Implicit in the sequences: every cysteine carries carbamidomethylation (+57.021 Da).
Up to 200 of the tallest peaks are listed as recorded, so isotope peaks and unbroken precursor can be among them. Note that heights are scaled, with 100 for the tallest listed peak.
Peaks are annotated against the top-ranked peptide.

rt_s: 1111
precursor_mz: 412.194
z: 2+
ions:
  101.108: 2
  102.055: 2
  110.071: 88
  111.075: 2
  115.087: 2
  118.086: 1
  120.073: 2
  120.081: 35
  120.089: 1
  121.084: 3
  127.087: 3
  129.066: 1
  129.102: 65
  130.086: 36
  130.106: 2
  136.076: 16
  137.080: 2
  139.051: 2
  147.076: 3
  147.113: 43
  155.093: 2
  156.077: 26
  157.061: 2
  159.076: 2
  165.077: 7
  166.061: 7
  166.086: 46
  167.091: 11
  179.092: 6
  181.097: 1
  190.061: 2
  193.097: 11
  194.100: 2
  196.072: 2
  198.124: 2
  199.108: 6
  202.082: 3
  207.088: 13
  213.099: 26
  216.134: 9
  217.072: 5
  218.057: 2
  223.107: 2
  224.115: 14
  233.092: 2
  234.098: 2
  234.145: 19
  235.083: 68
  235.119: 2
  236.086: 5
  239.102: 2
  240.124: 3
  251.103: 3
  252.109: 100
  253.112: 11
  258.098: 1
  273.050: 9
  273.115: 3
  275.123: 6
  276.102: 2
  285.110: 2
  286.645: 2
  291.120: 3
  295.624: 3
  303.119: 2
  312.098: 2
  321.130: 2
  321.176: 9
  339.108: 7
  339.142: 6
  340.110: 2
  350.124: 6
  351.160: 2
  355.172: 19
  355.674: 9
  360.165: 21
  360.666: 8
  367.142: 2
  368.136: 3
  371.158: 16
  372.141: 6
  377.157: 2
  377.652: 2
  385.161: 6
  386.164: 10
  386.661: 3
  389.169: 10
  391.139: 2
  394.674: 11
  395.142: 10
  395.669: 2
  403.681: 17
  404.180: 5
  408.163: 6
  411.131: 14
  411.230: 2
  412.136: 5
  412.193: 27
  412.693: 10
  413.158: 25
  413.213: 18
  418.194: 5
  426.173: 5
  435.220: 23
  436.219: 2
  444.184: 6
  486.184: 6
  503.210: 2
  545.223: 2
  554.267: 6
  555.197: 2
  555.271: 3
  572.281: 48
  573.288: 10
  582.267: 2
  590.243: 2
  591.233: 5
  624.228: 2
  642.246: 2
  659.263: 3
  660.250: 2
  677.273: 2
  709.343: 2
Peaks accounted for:
147.113	y1 +K
234.145	y2 +S
321.176	y3 +S
435.220	y4 +N
572.281	y5 +H
286.645	y5^2+
709.343	y6 +H
355.172	y6^2+
252.109	b2 +NH
389.169	b3 +H
503.210	b4 +N
590.243	b5 +S
295.624	b5^2+
677.273	b6 +S
339.142	b6^2+
129.102	y1-H2O
130.086	y1-NH3
216.134	y2-H2O
418.194	y4-NH3
554.267	y5-H2O
234.098	b2-H2O
235.083	b2-NH3
371.158	b3-H2O
372.141	b3-NH3
486.184	b4-NH3
659.263	b6-H2O
660.250	b6-NH3
224.115	a2
403.681	parent-NH3^2+
412.193	parent^2+
202.082	int. NS
275.123	int. HH
426.173	int. HNSS
101.108	Imm-K
110.071	Imm-H
111.075	Imm-H isotope
130.106	y1-H2O isotope
236.086	b2-NH3 isotope
253.112	b2 isotope
355.674	y6^2+ isotope
404.180	parent-NH3^2+ isotope
412.693	parent^2+ isotope
436.219	y4 isotope
555.271	y5-H2O isotope
573.288	y5 isotope
Best hit: NHHNSSK
Certainty: 0.99
Modified residues: none; Molecular formula: C32H50N14O12; Bonds covered: 6 of 6; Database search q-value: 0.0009; Protein match: Filaggrin (FLG, P20930); Position in protein: 176-182; Species: Homo sapiens

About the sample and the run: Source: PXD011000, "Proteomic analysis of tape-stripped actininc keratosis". Organism(s): Homo sapiens. The study evaluates tape stripping of the stratum corneum as a non-invasive way to profile the skin proteome in actinic keratosis. Tape strips from lesional and normal skin of five patients were analysed by label-free LC-MS/MS, each in two technical replicate injections. Tape-stripped stratum corneum; RapiGest extraction with sonication and heating, TCEP reduction, iodoacetamide alkylation, trypsin digestion, Oasis HLB desalting; label-free LC-MS/MS on Q Exactive. Proteins were cut into peptides with trypsin. The fragmentation method was HCD, and the measurements were made on Q Exactive.